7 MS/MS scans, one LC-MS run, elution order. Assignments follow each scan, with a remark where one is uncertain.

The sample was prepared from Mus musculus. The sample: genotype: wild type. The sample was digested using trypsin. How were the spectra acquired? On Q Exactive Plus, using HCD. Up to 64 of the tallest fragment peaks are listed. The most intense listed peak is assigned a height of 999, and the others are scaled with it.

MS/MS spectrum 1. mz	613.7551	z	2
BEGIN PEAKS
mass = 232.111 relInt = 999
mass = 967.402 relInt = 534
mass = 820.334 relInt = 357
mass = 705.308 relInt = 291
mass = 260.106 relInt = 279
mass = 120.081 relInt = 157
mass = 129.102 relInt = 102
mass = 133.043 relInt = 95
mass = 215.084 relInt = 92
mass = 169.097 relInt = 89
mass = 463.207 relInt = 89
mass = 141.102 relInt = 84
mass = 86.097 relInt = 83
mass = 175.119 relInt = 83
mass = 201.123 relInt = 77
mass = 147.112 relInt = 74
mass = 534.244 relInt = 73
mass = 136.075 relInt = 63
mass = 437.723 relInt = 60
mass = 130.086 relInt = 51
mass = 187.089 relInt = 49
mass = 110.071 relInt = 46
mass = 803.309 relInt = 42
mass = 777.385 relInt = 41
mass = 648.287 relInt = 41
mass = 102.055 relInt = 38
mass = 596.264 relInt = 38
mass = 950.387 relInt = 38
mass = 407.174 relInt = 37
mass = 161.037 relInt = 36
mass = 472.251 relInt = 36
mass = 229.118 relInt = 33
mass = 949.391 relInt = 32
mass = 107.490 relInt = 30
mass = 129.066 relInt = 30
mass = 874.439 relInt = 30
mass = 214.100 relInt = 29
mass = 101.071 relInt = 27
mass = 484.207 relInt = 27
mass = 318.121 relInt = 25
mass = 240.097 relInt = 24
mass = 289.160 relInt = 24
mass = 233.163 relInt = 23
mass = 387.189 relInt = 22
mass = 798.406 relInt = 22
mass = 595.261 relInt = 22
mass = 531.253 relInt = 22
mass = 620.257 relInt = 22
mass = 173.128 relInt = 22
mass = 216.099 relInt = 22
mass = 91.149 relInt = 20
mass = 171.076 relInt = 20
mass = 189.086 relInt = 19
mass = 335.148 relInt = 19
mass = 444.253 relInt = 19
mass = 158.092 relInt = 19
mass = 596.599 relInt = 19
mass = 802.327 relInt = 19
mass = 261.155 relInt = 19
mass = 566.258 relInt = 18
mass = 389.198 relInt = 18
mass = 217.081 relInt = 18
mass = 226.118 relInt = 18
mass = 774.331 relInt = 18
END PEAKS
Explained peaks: internal-AG-CO at 101.071, immonium F at 120.081, internal-AG at 129.066, a1 at 133.043, y1-NH3 at 158.092, y1 at 175.119, a2 at 232.111, b2 at 260.106, y2-NH3 at 318.121, y2 at 335.148, b3 at 407.174, y4 at 463.207, y9(2+) at 484.207, y5 at 534.244, y6 at 648.287, y7 at 705.308, b8-H2O at 803.309, y8 at 820.334, y9 at 967.402
Possible sequences:
1. C(cam)VFN(deam)GNAGAC(cam)R [0.99]
Elemental formula: C48H75N17O17S2; Organism: Mus musculus; Neutral mass: 1225.496 Da

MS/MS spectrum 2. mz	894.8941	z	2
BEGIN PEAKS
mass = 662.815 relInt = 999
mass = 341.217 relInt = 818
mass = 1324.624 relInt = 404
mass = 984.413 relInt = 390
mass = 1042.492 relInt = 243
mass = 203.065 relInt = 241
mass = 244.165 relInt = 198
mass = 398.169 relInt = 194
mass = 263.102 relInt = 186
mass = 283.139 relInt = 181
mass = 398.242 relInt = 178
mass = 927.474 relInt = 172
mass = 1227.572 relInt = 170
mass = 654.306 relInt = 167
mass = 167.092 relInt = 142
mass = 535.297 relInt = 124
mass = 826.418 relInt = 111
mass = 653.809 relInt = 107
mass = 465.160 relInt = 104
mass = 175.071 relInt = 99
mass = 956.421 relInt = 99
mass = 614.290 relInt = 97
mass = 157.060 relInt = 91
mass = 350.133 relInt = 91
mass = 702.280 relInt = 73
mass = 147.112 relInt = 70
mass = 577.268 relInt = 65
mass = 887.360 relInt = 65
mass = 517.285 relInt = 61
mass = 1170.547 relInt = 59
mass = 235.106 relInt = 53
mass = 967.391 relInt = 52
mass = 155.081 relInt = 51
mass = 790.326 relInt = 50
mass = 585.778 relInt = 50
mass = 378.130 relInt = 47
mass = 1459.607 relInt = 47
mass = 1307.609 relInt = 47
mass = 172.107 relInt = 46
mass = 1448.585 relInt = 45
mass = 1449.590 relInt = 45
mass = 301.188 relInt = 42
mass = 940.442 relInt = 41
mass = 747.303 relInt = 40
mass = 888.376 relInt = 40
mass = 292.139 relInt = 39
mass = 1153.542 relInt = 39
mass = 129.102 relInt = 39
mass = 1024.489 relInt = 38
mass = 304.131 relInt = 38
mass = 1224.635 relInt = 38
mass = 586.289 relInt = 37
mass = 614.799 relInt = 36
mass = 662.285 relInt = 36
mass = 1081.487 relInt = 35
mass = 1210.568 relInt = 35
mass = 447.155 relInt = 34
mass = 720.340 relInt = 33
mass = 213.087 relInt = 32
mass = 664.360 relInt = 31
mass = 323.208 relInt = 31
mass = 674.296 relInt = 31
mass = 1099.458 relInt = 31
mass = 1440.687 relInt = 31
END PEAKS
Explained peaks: y1-H2O at 129.102, y1 at 147.112, internal-PG at 155.081, a2 at 175.071, b2 at 203.065, internal-DP at 213.087, internal-DF-CO at 235.106, y2 at 244.165, internal-DF at 263.102, internal-PGQ at 283.139, internal-H(cam)P at 292.139, y3-H2O at 323.208, y3 at 341.217, b3 at 350.133, internal-DFD at 378.130, b4-H2O at 447.155, b4 at 465.160, y4-H2O at 517.285, y4 at 535.297, y9-NH3(2+) at 577.268, y9(2+) at 585.778, y10(2+) at 614.290, y11-H2O(2+) at 653.809, y11-NH3(2+) at 654.306, y11(2+) at 662.815, y6 at 826.418, y7 at 927.474, y8-H2O at 1024.489, y8 at 1042.492, y9 at 1170.547, y10 at 1227.572, y11-NH3 at 1307.609, y11 at 1324.624
Possible sequences:
1. SDFDPGQDTYQH(cam)PPK [0.75]
Neutral mass: 1787.774 Da

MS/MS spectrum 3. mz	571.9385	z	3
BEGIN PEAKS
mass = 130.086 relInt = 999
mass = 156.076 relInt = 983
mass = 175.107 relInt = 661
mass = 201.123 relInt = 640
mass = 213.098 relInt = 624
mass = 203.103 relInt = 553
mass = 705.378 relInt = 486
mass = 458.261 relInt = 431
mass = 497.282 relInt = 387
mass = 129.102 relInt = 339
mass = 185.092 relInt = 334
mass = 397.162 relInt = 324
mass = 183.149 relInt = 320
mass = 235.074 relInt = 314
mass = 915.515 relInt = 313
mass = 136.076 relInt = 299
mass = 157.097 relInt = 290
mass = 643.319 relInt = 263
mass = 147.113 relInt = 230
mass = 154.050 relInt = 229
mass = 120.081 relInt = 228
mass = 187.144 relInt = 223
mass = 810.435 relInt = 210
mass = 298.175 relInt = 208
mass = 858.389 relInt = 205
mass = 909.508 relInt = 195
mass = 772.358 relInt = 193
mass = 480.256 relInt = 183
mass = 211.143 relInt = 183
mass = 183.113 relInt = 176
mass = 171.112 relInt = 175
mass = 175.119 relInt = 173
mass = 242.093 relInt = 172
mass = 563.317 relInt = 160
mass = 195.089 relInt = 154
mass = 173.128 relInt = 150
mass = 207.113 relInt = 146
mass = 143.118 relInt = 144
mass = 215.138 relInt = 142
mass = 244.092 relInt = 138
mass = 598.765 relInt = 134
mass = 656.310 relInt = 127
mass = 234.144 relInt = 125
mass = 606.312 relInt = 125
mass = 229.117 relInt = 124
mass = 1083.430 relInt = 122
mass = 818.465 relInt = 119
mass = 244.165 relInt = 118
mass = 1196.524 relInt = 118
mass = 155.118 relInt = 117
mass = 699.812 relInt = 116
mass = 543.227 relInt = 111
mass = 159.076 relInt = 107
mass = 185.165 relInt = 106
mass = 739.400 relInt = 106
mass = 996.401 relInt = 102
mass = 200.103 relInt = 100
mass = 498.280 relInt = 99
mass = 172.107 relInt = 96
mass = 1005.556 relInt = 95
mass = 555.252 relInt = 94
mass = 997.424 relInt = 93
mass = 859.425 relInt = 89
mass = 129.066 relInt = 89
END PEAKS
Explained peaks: no ion series assigned
Possible sequences: none found
Neutral mass: 1712.794 Da

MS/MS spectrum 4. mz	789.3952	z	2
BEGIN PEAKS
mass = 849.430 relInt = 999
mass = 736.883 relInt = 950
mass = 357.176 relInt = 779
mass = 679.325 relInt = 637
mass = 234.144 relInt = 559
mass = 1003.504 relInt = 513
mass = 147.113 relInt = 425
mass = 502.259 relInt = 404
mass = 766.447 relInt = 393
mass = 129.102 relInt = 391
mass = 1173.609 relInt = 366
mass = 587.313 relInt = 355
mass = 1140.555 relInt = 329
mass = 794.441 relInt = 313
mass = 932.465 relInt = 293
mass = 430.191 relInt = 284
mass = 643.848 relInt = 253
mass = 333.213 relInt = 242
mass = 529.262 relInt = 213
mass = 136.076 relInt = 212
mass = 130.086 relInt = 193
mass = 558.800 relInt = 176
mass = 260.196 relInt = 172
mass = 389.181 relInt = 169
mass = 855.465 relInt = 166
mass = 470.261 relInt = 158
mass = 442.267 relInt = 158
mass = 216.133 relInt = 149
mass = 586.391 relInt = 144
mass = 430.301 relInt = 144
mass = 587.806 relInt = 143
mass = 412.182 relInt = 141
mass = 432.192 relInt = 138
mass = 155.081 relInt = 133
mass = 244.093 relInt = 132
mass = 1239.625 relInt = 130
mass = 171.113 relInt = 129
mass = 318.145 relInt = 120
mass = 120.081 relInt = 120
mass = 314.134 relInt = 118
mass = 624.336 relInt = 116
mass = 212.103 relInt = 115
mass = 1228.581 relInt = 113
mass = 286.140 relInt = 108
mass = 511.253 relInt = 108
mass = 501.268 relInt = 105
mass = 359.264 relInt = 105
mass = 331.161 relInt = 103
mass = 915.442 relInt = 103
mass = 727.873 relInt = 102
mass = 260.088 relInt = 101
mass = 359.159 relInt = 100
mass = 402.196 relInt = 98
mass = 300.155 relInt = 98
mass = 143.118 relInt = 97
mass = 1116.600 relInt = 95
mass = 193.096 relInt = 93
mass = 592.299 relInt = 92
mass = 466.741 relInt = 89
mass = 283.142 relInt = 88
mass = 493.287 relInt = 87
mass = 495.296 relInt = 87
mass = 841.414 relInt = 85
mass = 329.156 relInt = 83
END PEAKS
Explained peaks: y1-H2O at 129.102, y1-NH3 at 130.086, y1 at 147.113, y2-H2O at 216.133, y2 at 234.144, internal-GSD at 260.088, internal-DIG at 286.140, b3 at 300.155, y3 at 333.213, b4 at 357.176, a5 at 442.267, b5 at 470.261, y6 at 592.299, y7 at 679.325, y9 at 849.430
Possible sequences:
1. ADIGIAM(cam)GISGSDVSK [0.55]
2. (cam)-ADIGIAMGISGSDVSK [0.10]
Localization is not certain.
Neutral mass: 1576.776 Da

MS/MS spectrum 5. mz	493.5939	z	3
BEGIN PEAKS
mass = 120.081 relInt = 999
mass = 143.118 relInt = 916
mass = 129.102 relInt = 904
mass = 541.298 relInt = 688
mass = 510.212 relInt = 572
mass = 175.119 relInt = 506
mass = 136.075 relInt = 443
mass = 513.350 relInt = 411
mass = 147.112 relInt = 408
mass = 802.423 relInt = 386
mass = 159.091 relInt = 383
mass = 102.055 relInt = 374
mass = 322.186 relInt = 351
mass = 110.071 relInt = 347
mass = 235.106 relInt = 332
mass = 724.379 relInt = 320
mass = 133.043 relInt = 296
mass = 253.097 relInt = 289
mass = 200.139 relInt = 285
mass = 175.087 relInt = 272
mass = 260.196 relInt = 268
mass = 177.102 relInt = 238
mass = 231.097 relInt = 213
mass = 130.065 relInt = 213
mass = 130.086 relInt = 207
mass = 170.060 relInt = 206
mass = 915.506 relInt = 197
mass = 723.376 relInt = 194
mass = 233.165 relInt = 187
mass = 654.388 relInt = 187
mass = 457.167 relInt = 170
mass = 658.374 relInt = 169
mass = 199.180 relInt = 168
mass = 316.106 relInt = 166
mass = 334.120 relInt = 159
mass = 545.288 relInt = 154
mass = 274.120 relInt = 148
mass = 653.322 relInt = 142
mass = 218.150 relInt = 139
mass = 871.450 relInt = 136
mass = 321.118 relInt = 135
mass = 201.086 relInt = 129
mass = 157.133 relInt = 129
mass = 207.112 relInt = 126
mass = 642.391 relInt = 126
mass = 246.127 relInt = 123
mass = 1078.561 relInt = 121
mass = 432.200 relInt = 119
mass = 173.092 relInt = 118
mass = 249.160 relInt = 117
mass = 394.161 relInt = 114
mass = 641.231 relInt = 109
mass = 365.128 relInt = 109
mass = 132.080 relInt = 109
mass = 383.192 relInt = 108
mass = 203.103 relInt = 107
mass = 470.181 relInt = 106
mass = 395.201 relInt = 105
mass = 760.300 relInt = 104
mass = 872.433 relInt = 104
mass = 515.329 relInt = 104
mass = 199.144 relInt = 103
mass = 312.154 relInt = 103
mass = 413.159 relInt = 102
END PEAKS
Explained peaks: immonium E at 102.055, y1-H2O at 129.102, y1-NH3 at 130.086, immonium C(cam) at 133.043, immonium Y at 136.075, a1 at 143.118, y1 at 147.112, y3-NH3(2+) at 200.139, b3-H2O at 383.192, internal-TEY at 394.161, y4 at 513.350, y5 at 642.391, y6 at 802.423, y7 at 915.506, y8 at 1078.561
Possible sequences:
1. (cam)-ITEYLC(cam)EPLRK [0.70]
Neutral mass: 1477.760 Da

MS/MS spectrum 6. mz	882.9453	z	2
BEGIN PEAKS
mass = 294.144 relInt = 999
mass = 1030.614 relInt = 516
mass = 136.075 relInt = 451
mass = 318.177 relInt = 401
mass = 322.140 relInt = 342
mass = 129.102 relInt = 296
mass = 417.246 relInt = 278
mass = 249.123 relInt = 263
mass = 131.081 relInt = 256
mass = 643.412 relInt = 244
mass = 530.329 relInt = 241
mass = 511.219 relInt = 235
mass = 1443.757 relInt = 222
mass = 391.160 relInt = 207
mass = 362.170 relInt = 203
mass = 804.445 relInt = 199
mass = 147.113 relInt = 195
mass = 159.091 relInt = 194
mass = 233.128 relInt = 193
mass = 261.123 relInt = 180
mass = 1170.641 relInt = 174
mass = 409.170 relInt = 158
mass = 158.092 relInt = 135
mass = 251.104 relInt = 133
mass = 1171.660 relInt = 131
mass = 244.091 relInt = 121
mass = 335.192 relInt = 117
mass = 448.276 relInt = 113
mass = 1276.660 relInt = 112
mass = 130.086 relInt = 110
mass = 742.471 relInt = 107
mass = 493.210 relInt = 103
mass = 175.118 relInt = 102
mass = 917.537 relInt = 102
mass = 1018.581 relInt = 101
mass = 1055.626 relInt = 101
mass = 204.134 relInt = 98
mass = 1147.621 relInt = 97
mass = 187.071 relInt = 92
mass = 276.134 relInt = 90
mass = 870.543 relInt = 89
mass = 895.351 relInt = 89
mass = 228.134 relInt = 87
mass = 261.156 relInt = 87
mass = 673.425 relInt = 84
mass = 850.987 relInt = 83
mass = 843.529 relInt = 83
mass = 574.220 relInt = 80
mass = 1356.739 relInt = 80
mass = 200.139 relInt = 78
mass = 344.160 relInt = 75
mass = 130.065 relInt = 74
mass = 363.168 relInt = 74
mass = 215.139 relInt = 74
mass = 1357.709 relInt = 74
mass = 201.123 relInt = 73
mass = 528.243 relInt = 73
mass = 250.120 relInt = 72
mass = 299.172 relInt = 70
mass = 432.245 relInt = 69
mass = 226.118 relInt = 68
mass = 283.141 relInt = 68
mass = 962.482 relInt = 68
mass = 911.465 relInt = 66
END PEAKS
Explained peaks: y1-H2O at 129.102, y1-NH3 at 130.086, a1 at 131.081, immonium Y at 136.075, y1 at 147.113, immonium W at 159.091, internal-QV-CO at 200.139, internal-QV at 228.134, internal-YS at 251.104, y2 at 261.156, a2 at 294.144, internal-AQV at 299.172, y3 at 318.177, b2 at 322.140, b3-H2O at 391.160, b3 at 409.170, y4 at 417.246, y5 at 530.329, y6 at 643.412, y7 at 742.471, y8 at 870.543, b7 at 895.351, y10 at 1055.626, y11 at 1170.641, y12 at 1356.739, y13 at 1443.757
Possible sequences:
1. (cam)-TYSWDNAQVLLVGNK [0.60]
2. (cam)-TYSWDNAQVILVGNK [0.10]
Leucine and isoleucine cannot be told apart here.
Neutral mass: 1763.876 Da

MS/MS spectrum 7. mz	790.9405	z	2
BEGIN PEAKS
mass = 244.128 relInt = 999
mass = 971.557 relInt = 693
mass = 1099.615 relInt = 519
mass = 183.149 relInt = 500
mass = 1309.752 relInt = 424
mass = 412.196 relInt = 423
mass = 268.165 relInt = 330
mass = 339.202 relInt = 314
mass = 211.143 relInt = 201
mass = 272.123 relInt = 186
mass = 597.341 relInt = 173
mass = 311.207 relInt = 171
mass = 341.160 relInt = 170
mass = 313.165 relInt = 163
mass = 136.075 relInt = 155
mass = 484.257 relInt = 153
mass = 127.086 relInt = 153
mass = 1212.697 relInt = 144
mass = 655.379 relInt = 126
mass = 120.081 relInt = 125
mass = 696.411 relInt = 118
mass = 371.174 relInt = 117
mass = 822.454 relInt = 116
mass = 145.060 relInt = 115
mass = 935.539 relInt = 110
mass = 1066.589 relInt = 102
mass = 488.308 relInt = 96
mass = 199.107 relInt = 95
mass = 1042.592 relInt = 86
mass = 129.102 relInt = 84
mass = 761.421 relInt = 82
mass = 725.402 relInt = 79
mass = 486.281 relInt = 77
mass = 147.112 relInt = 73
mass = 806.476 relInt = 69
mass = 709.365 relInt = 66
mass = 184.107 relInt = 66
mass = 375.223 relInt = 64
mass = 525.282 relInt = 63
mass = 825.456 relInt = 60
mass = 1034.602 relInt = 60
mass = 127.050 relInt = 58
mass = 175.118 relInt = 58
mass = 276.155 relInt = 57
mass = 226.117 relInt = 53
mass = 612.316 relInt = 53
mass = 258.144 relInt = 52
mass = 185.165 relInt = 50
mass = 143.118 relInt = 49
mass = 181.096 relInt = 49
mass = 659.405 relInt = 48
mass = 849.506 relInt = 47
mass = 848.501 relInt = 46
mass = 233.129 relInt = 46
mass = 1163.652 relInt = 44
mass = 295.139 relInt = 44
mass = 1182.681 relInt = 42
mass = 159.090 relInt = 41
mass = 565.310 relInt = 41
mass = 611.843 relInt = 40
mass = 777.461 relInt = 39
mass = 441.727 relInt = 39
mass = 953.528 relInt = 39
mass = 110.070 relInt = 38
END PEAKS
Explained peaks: y1-H2O at 129.102, a1 at 145.060, y1 at 147.112, internal-PL-CO at 183.149, internal-PL at 211.143, internal-GAP at 226.117, a2 at 244.128, y2-H2O at 258.144, internal-PLG at 268.165, b2 at 272.123, y2 at 276.155, internal-PLGA at 339.202, internal-PLC(cam) at 371.174, y3 at 375.223, internal-PLC(cam)I at 484.257, y8(2+) at 486.281, y4 at 488.308, internal-PLC(cam)II at 597.341, y12(2+) at 655.379, internal-PLC(cam)IIV at 696.411, y6 at 761.421, y8 at 971.557, y9 at 1042.592, y10 at 1099.615, y11 at 1212.697, y12 at 1309.752
Possible sequences:
1. (cam)-DVPLGAPLC(cam)IIVEK [0.60]
2. D(cam)VPLGAPLC(cam)IIVEK [0.10]
Localization is not certain.
Neutral mass: 1579.866 Da